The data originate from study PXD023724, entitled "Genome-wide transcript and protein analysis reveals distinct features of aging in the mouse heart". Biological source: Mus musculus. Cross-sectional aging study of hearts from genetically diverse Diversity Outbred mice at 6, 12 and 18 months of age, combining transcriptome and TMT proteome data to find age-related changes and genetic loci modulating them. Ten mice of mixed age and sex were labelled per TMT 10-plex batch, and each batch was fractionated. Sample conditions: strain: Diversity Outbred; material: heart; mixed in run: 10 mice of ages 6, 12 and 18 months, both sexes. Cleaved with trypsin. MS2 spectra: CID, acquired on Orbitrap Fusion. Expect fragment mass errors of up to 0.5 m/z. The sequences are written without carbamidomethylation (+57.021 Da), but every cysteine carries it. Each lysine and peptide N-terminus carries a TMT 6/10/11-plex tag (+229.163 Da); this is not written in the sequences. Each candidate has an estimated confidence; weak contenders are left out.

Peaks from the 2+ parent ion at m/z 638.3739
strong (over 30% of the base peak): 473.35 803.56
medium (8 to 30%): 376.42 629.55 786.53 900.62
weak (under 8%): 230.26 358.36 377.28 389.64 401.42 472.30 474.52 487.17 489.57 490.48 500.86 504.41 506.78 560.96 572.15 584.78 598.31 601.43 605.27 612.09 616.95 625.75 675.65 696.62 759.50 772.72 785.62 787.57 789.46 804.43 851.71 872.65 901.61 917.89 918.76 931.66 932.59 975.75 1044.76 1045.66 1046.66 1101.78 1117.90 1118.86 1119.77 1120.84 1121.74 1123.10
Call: GAN(+0.98)QWIK
Reliability: 0.95
Mods: deamidation on N3 | Precursor mass error: -4.4 ppm | Matched intensity: 74% | Source protein: Pyruvate dehydrogenase E1 component subunit alpha, somatic form, mitochondrial (Pdha1, P35486) | Position in protein: 379-385 | Order not fixed by the main ion series: G1-A2
Peak annotations: 376.42: y1; 489.57: y2; 675.65: y3; 803.56: y4; 918.76: y5; 473.35: b3; 601.43: b4; 900.62: b6; 785.62: y4-H2O; 786.53: y4-NH3; 872.65: a6; 629.55: parent-H2O^2; 377.28: y1+i; 474.52: b3+i; 490.48: y2+i; 804.43: y4+i